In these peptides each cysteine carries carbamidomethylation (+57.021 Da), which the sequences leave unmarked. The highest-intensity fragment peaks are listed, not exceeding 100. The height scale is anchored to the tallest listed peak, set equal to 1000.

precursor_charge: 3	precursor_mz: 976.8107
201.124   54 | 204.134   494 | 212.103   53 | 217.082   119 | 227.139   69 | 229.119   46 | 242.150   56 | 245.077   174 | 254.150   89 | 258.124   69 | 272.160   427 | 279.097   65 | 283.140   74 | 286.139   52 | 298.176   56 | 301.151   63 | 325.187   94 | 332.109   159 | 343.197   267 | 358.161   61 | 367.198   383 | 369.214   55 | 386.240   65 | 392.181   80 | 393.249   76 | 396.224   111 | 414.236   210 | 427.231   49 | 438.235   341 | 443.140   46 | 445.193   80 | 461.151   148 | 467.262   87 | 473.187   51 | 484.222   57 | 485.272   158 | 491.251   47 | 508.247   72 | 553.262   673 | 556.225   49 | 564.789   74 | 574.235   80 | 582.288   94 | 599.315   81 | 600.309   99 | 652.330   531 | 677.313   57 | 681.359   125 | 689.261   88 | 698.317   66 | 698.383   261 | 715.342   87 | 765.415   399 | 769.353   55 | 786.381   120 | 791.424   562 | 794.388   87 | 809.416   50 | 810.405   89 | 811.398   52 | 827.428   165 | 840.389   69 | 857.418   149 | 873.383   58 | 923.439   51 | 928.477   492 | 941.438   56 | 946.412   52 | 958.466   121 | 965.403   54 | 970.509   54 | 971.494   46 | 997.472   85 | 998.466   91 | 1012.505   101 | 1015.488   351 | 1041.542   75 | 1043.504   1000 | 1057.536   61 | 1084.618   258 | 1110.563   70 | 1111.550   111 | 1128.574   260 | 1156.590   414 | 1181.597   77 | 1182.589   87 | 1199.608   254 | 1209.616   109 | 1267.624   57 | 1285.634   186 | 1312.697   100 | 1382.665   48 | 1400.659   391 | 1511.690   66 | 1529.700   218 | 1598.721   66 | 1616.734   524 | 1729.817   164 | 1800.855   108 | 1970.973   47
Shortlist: {"SALAAANVEMGLALSEDEIDYLVDAYGK": "99%"}
Modifications: none; Theoretical neutral mass: 2927.4110 Da; Cleavages seen: 24 of 27; Protein's organism: Cupriavidus necator; Measured neutral mass: 2927.410 Da
Fragment assignments:
ion	m/z
y2	204.134
y3	367.198
y4	438.235
y5	553.262
y6	652.330
y7	765.415
y8	928.477
y9	1043.504
y10	1156.590
y11	1285.634
y12	1400.659
y13	1529.700
y14	1616.734
y15	1729.817
y16	1800.855
y18	1970.973
b3	272.160
b4	343.197
b5	414.236
b6	485.272
b7	599.315
b8	698.383
b9	827.428
b10	958.466
b11	1015.488
b12	1128.574
b13	1199.608
b14	1312.697
y11-H2O	1267.624
y13-H2O	1511.690
y14-H2O	1598.721
b3-H2O	254.150
b4-H2O	325.187
b5-H2O	396.224
b6-H2O	467.262
b7-NH3	582.288
b8-NH3	681.359
b9-H2O	809.416
b9-NH3	810.405
b10-NH3	941.438
b11-H2O	997.472
b11-NH3	998.466
b12-H2O	1110.563
b12-NH3	1111.550
b13-H2O	1181.597
b13-NH3	1182.589
a5	386.240
internal-LS	201.124
internal-SE	217.082
internal-VE	229.119
internal-GLA	242.150
internal-ED	245.077
internal-DY	279.097
internal-VDA	286.139
internal-SED	332.109
internal-DEI	358.161
internal-IDY	392.181
internal-LSED	445.193
internal-SEDE	461.151
internal-DEID	473.187
internal-DYLV	491.251

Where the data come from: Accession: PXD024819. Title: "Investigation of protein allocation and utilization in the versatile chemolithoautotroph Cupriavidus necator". Sample organism: Cupriavidus necator H16. Cleavage enzyme: trypsin. Measured on Q Exactive HF (HCD).